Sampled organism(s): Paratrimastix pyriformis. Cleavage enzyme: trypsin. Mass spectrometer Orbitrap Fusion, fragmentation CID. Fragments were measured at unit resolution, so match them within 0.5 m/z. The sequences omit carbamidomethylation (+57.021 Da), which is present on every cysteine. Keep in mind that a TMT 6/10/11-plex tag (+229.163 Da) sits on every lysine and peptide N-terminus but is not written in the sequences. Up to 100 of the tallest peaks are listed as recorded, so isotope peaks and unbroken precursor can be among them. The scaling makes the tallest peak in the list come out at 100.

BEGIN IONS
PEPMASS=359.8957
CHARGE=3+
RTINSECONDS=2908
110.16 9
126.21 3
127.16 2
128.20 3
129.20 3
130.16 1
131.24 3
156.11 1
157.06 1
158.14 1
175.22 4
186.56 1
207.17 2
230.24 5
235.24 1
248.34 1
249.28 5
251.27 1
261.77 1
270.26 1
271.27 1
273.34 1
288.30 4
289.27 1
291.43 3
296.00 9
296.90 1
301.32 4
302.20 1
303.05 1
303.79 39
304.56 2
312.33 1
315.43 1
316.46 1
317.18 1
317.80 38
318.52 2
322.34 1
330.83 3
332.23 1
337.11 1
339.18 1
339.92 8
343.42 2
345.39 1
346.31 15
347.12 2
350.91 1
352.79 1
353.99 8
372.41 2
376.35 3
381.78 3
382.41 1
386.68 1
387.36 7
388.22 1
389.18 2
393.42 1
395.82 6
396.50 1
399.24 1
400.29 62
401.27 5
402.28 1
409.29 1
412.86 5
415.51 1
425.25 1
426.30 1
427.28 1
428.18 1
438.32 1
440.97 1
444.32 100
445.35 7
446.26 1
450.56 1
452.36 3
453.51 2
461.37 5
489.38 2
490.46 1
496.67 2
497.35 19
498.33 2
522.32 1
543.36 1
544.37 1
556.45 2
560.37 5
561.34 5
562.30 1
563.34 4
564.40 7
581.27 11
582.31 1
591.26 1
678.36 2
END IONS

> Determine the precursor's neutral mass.
The expression (m/z − 1.00728) × 3 evaluates to 1076.665 Da.

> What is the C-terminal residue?
It is arginine (R).

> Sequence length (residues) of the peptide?
Number of residues: 8.

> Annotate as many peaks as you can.
175.22 y1 +R | 288.30 y2 +L | 387.36 y3 +V | 444.32 y4 +G | 581.27 y5 +H | 291.43 y5²⁺ | 339.92 y6²⁺ +P | 301.32 b1 +A | 400.29 b2 +V | 497.35 b3 +P | 317.80 b4²⁺ +H | 346.31 b5²⁺ +G | 395.82 b6²⁺ +V | 452.36 b7²⁺ +L | 372.41 a2 | 110.16 H immonium | 388.22 y3+i | 401.27 b2+i | 445.35 y4+i | 498.33 b3+i | 582.31 y5+i

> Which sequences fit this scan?
AVPHGVLR 99%